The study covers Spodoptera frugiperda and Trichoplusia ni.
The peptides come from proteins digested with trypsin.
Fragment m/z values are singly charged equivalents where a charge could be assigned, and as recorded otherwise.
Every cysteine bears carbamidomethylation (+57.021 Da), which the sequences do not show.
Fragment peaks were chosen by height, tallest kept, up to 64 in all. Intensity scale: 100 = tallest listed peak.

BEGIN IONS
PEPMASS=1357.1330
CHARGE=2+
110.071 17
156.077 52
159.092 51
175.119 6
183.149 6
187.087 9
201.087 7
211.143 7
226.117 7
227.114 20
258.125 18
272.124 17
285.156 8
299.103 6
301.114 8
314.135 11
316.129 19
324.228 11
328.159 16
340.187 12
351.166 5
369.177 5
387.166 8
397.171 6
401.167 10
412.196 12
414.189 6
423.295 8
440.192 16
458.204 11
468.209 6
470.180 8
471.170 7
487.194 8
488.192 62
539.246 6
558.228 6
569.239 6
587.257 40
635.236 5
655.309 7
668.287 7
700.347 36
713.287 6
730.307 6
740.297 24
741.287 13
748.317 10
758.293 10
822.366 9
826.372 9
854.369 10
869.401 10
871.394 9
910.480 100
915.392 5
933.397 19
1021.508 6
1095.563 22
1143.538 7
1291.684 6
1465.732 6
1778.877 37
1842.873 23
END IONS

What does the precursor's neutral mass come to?
Mass (neutral) 2712.251 Da, computed as (m/z − 1.00728) × 2.

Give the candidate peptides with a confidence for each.
EAAWENGLPTDSSM(+15.99)LGQPILVCTAH, 0.99

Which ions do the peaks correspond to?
{"110.071": "imm. H", "156.077": "y1", "159.092": "imm. W", "183.149": "LP-CO internal", "201.087": "b2", "211.143": "LP internal", "226.117": "QP internal", "227.114": "y2", "258.125": "AW internal", "272.124": "b3", "285.156": "NGL internal", "301.114": "ENG internal", "314.135": "PTD internal", "316.129": "WE internal", "324.228": "PIL internal", "328.159": "y3", "387.166": "AWE internal", "401.167": "PTDS internal", "423.295": "PILV internal", "440.192": "b4-H2O", "458.204": "b4", "470.180": "y4-H2O", "487.194": "WENG internal", "488.192": "y4", "569.239": "b5-H2O", "635.236": "PTDSSM(+15.99) internal", "700.347": "y6", "740.297": "b7-H2O", "741.287": "b7-NH3", "854.369": "b8-NH3", "871.394": "b8", "910.480": "y8", "1021.508": "y9-NH3", "1095.563": "y10", "1291.684": "y12-CH4SO", "1778.877": "y17-CH4SO", "1842.873": "y17"}

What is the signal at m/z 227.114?
What appears at m/z 227.114 is y2, namely the last 2 residues (AH), charge 1+.

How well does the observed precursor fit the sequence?
Compared with the calculated m/z (1357.1335), the error amounts to -0.3 ppm.

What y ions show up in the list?
y1, y2, y3, y4, y6, y8, y10 and y17.

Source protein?
poly(A)-specific ribonuclease (LOC118269600, A0A9R0EKS2, Spodoptera frugiperda), residues 332 to 356 (other genes whose proteins hold it: 2).